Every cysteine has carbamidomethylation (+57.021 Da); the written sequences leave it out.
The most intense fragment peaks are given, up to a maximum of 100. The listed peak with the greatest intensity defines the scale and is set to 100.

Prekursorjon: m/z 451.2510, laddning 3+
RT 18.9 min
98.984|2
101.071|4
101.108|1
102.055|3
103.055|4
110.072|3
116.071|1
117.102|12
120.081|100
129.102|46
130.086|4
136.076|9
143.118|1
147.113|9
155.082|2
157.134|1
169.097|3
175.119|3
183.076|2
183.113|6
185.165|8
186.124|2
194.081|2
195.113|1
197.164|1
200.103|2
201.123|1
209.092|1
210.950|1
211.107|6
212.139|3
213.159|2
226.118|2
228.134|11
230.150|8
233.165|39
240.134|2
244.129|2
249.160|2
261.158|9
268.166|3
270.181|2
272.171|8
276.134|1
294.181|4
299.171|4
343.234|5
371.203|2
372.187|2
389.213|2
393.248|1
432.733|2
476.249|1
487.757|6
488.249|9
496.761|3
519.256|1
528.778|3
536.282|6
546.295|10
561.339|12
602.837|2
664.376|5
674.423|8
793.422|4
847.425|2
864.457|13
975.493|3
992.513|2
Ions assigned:
m/z 147.11: y_1 +K
m/z 389.21: y_3 +QN
m/z 195.11: y_3++
m/z 536.28: y_4 +F
m/z 664.38: y_5 +K
m/z 793.42: y_6 +E
m/z 864.46: y_7 +A
m/z 432.73: y_7++
m/z 992.51: y_8 +Q
m/z 496.76: y_8++
m/z 602.84: y_10++ +IV
m/z 261.16: b_2 +FI
m/z 546.30: b_9++
m/z 129.10: y_1-H2O
m/z 130.09: y_1-NH3
m/z 244.13: y_2-NH3
m/z 371.20: y_3-H2O
m/z 372.19: y_3-NH3
m/z 519.26: y_4-NH3
m/z 847.43: y_7-NH3
m/z 975.49: y_8-NH3
m/z 487.76: y_8-H2O++
m/z 488.25: y_8-NH3++
m/z 233.17: a_2
m/z 185.17: int IV-CO
m/z 200.10: int QA
m/z 213.16: int IV
m/z 228.13: int VQ
m/z 276.13: int FQ
m/z 299.17: int VQA
m/z 476.25: int AEKF
m/z 101.07: immonium Q
m/z 101.11: immonium K
m/z 102.06: immonium E
m/z 120.08: immonium F
Best hit: FIVQAEKFQNK, probability 99%
Modified residues: none
Bond coverage: 10 of 10
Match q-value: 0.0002
From protein: Fluoroacetyl-CoA thioesterase (flK, C7GFP3)
Residues: 112-122
Measured neutral mass: 1350.731 Da
Order not shown by the fragments: none

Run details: The specimen is from Roseburia intestinalis L1-82. Sample conditions: strain: L1-82; genome: PRJNA30005; medium: YCFA with 0.5% acetylated galactoglucomannan; time: mid-exponential phase. Protease: trypsin. Note that the data were acquired on Q Exactive with HCD fragmentation.